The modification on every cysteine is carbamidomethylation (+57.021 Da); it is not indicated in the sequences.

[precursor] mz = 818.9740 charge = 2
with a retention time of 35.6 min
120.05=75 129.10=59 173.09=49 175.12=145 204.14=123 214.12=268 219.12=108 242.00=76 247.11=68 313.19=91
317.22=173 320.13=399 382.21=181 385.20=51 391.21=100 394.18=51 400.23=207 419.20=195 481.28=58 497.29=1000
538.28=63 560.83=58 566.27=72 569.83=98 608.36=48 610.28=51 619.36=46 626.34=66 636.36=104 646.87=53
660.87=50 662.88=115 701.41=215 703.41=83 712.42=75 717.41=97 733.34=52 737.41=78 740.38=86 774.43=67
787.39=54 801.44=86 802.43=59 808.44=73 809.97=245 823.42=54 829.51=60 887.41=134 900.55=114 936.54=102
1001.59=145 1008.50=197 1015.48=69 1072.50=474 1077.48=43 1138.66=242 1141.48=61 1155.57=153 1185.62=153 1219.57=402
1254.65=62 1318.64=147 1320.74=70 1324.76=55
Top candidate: VNVSVHTAKPGMVIGK, probability 99%
Error: +12.5 ppm
Intensity explained: 38%
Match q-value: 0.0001
Order taken from the database: V1-N2, P10-V13, G15-K16
Ions assigned: 214.12 b2, 809.97 parent-H2O²⁺, 1138.66 y11, 701.41 y7, 382.21 b4-H2O, 317.22 y3, 1001.59 y10, 204.14 y2, 662.88 y13²⁺, 900.55 y9, 636.36 b6, 936.54 b9, 569.83 y11²⁺, 717.41 b14²⁺, 313.19 b3, 703.41 y14-H2O²⁺, 737.41 b7, 712.42 y14²⁺, 808.44 b8, 1320.74 b13, 829.51 y8, 129.10 y1-H2O, 481.28 b5-H2O, 560.83 y11-H2O²⁺, 1324.76 y13, 385.20 internal PGMV, 660.87 b13²⁺, 608.36 a6, 619.36 y12²⁺
Probably co-isolated: TAM[Oxidation]VFGQM[Oxidation]NEPPGAR (2+, m/z 819.38): 173.09 b2, 175.12 y1, 320.13 b3, 419.20 b4, 497.29 y5, 566.27 b5, 626.34 y6, 740.38 y7, 887.41 y8, 1015.48 y9, 1072.50 y10, 1141.48 b10, 1219.57 y11, 1318.64 y12

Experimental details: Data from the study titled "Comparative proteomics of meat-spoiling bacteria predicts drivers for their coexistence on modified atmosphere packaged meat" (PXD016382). The sample: material: bacterial cells; medium: meat simulation medium; time: exponential growth phase. Cleaved with trypsin. Instrument: Q Exactive HF-X (fragmentation by HCD).